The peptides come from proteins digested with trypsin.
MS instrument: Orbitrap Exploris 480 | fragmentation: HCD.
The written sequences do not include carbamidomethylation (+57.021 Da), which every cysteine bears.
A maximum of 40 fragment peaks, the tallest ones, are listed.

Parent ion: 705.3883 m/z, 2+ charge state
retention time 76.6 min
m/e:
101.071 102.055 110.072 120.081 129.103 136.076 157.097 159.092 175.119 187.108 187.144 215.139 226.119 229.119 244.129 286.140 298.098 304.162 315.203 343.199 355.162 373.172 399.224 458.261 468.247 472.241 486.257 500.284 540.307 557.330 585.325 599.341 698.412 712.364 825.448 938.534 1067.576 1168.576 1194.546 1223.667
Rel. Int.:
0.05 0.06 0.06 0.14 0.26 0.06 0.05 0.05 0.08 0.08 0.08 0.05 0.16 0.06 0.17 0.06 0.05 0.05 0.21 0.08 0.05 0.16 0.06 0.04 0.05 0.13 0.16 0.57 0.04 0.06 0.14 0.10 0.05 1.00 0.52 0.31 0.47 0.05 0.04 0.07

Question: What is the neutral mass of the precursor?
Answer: The value is 1408.762 Da, the product of (m/z − 1.00728) and 2.

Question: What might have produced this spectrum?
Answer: VSGVEILPDPVER (0.99)

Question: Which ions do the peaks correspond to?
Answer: 175.119 = y1; 304.162 = y2; 500.284 = y4; 712.364 = y6; 825.448 = y7; 938.534 = y8; 1067.576 = y9; 1223.667 = y11; 187.108 = b2; 244.129 = b3; 343.199 = b4; 472.241 = b5; 585.325 = b6; 698.412 = b7; 226.119 = b3-H2O; 315.203 = a4; 557.330 = a6; 129.103 = int. GV-CO; 157.097 = int. GV; 229.119 = int. VE; 286.140 = int. GVE; 373.172 = int. SGVE; 399.224 = int. GVEI; 102.055 = Imm-E

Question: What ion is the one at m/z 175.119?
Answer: That's y1 at m/z 175.119, in other words the last residue (R), charge 1+.

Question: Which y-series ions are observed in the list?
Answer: y1, y2, y4, y6, y7, y8, y9 and y11.

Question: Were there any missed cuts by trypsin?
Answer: Zero.